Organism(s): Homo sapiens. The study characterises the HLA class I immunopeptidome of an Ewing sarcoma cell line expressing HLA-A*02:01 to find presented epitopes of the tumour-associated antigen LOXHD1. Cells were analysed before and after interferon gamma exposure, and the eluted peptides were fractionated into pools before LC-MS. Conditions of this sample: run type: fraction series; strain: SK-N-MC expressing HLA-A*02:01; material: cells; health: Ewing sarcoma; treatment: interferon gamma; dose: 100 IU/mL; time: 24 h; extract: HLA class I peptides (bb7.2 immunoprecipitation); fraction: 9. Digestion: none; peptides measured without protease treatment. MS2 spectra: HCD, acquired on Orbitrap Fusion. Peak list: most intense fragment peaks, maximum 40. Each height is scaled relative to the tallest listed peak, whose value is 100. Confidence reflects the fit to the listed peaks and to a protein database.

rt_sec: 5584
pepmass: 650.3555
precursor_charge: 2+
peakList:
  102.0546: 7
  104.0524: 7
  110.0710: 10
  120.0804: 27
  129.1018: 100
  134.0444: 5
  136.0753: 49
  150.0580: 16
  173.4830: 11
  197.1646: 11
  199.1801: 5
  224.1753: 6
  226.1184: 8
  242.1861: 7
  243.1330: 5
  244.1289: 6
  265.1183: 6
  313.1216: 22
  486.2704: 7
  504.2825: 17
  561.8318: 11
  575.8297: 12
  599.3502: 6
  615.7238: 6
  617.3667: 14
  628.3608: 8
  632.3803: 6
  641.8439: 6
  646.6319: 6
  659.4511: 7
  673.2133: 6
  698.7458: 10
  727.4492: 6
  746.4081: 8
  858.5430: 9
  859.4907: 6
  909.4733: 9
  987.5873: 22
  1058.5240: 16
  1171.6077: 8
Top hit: KLFDKLLEYM 99%
Molecular formula: C62H98N12O16S
Explained intensity: 51%
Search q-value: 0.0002
Protein: Apoptosis inhibitor 5 (API5, Q9BZZ5)
Residues: 309-318
Organism: Homo sapiens
Order not shown by the fragments: F3-D4
Explained peaks: y1 150.0580, y2 313.1216, y8 1058.5240, y9 1171.6077, b2 242.1861, b4 504.2825, b5 632.3803, b7 858.5430, b8 987.5873, b9++ 575.8297, b2-H2O 224.1753, b4-H2O 486.2704, b6-H2O 727.4492, precursor-NH3++ 641.8439, internal LE 243.1330, internal DK 244.1289, Imm-E 102.0546, Imm-M 104.0524, Imm-F 120.0804, Imm-Y 136.0753